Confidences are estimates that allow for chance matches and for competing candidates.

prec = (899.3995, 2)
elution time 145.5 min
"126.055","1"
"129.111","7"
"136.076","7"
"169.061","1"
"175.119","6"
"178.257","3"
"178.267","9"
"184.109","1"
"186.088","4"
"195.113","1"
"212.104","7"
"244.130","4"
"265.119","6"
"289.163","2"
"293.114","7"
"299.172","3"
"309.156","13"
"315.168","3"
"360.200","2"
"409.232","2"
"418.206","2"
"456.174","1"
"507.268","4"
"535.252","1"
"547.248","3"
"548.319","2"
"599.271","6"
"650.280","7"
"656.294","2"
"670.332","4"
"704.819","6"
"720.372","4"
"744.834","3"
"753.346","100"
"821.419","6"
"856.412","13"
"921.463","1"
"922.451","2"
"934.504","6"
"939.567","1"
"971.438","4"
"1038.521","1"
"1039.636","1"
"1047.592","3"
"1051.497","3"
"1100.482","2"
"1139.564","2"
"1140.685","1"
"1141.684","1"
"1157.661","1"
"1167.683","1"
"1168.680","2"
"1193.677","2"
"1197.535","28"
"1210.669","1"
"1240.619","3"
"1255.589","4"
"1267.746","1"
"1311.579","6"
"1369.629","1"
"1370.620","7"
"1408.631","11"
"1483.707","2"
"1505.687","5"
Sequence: YEPPNPEDWYFGQR (prob. 0.99)
Formula: C84H108N20O25 | Monoisotopic mass: 1796.7794 Da | Mass error: +2.8 ppm | Matched intensity: 72% | Backbone bonds with an ion: 11 of 13 | Source protein: Hypothetical conserved protein (RHE_PE00010, Q2K005) | Organism: Rhizobium etli | Neutral mass: 1796.784 Da
Fragment annotation:
- 175.119: y1
- 360.200: y3
- 507.268: y4
- 670.332: y5
- 856.412: y6
- 971.438: y7
- 1100.482: y8
- 1197.535: y9
- 599.271: y9++
- 1311.579: y10
- 656.294: y10++
- 1408.631: y11
- 704.819: y11++
- 1505.687: y12
- 753.346: y12++
- 293.114: b2
- 744.834: y12-NH3++
- 265.119: a2
- 184.109: internal-PN-CO
- 186.088: internal-GQ
- 195.113: internal-PP
- 212.104: internal-PN
- 309.156: internal-PPN
- 456.174: internal-NPED
- 535.252: internal-PPNPE
- 650.280: internal-PPNPED
- 136.076: Imm-Y

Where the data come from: The analysed material came from Rhizobium etli CFN 42. Sample details: strain: CFN42; material: free-living cells; setting: free-living culture; time: 6 h growth; medium: minimal medium with ammonium chloride and succinate. Digestion of the proteins employed trypsin. Mass spectrometer: LTQ. Fragmentation method: HCD.